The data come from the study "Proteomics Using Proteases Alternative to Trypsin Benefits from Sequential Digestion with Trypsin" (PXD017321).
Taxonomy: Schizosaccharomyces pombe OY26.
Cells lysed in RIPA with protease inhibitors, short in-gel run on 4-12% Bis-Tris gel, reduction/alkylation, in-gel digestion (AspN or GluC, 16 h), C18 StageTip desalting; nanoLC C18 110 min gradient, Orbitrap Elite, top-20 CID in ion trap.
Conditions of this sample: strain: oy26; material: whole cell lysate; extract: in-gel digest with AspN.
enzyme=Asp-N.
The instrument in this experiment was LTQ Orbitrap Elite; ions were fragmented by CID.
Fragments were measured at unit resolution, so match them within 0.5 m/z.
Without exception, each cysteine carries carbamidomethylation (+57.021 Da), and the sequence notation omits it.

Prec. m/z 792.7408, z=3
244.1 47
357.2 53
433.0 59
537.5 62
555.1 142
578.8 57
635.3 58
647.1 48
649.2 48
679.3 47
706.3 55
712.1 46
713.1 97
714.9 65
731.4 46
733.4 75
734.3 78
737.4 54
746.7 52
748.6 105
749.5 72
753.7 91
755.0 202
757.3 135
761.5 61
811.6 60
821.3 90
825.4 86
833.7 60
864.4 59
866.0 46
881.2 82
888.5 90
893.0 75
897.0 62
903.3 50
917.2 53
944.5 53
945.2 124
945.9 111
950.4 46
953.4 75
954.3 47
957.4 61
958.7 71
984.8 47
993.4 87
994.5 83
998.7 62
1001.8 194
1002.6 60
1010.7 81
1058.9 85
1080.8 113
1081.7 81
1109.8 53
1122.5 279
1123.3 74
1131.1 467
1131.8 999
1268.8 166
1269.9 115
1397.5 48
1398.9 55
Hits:
* DQIIEIDLNTLEPHLNGPFTP: 90%
Formula: C107H166N26O35
Precursor error: -0.1 ppm
Explained intensity: 22%
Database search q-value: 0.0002
Source protein: Aconitate hydratase, mitochondrial (SPAC24C9.06c, O13966)
Taxon: Schizosaccharomyces pombe
Precursor neutral mass: 2375.201 Da
Annotated peaks:
| m/z | ion |
|---|---|
| 244.1 | b2 |
| 357.2 | b3 |
| 555.1 | y10++ |
| 945.2 | y17-H2O++ |
| 958.7 | b17++ |
| 1010.7 | y18++ |
| 1080.8 | b19++ |
| 1131.1 | y20++ or b20++ |
| 1268.8 | b11 |
| 1269.9 | b11 M+1 |
| 1397.5 | b12 |